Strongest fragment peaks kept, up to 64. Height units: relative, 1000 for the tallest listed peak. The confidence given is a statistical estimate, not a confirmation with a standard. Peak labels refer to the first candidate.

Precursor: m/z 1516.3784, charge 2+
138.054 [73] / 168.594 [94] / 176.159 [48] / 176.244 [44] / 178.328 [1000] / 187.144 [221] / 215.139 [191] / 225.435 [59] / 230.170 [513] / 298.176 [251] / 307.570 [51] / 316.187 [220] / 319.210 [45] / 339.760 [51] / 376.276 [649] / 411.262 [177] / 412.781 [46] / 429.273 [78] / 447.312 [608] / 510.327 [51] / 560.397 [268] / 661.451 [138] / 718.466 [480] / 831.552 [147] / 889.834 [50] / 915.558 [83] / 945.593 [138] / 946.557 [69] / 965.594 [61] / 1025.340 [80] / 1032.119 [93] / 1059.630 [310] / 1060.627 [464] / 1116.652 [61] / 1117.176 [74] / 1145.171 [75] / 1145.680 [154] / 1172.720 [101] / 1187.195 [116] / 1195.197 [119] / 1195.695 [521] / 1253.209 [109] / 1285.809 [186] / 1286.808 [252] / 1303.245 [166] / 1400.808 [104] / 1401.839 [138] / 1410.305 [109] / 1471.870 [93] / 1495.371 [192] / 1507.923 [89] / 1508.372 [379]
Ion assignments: 376.276 y1 +K[+229.1629]; 447.312 y2 +A; 560.397 y3 +I; 661.451 y4 +T; 718.466 y5 +G; 831.552 y6 +L; 945.593 y7 +N; 1059.630 y8 +N; 1172.720 y9 +I; 1285.809 y10 +L; 1471.870 y12 +AD; 965.594 y14(2+) +TK[+229.1629]; 1195.197 y19(2+); 215.139 b2 +TL; 316.187 b3 +T; 429.273 b4 +I; 298.176 b3-H2O; 411.262 b4-H2O; 510.327 b5-H2O; 187.144 a2; 230.170 whole tag; 1286.808 y10 isotope
Proposed peptide: TLTIVDTGIGMTK[+229.1629]ADLINNLGTIAK[+229.1629]
Est. probability: 0.50
Could also be: TLTLVDTGIGMTK[+229.1629]ADLINNLGTIAK[+229.1629] (confidence 0.50)
The I/L forms fit the peaks equally well.
Observed mass: 3030.742 Da

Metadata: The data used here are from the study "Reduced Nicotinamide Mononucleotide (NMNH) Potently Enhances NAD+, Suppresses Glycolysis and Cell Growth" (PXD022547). Organism: Homo sapiens. The sample: material: cultured cells. The digesting enzyme was trypsin. Acquisition details: instrument Orbitrap Fusion Lumos, fragmentation HCD.